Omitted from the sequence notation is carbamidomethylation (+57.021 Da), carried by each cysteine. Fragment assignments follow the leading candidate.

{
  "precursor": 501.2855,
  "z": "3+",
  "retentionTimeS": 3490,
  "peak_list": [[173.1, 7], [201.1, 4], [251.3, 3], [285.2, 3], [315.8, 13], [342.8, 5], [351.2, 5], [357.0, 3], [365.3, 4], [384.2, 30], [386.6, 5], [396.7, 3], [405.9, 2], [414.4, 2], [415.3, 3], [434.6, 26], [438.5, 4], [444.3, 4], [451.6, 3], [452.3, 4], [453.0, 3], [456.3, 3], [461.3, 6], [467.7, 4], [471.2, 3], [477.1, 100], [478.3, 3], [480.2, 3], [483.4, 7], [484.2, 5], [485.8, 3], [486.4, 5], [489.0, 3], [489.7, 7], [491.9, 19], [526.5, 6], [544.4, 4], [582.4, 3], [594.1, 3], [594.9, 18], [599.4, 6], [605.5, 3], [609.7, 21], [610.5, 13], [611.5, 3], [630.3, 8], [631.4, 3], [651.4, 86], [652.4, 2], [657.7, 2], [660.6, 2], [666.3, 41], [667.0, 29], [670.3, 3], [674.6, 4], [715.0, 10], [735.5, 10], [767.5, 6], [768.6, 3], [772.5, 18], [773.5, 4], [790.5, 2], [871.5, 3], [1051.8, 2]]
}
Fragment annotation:
m/z 415.3: y3
m/z 486.4: y4
m/z 599.4: y5
m/z 670.3: y6
m/z 767.5: y7
m/z 384.2: y7 2+
m/z 526.5: y9 2+
m/z 594.9: y10 2+
m/z 651.4: y11 2+
m/z 434.6: y11 3+
m/z 201.1: b2
m/z 735.5: b6
m/z 544.4: b10 2+
m/z 674.6: b12 2+
m/z 173.1: a2
m/z 768.6: y7 iso1
Sequence: TVLHFHPALAPYK[Label:13C(6)15N(2)]
Confidence in the match: 0.99
Mods: a heavy SILAC label on K13
Monoisotopic mass: 1500.8333 Da
Precursor error: +0.9 ppm
Intensity explained: 35%
Protein's organism: Staphylococcus aureus
Measured neutral mass: 1500.835 Da
Order not shown by the fragments: T1-V2, F5-H6, P11-Y12

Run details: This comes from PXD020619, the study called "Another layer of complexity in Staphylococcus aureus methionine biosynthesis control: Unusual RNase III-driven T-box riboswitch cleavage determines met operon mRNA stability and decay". Taxonomy: Staphylococcus aureus subsp. aureus str. Newman. The peptides result from digestion with trypsin. The method of fragmentation was CID. Expect fragment mass errors of up to 0.5 m/z.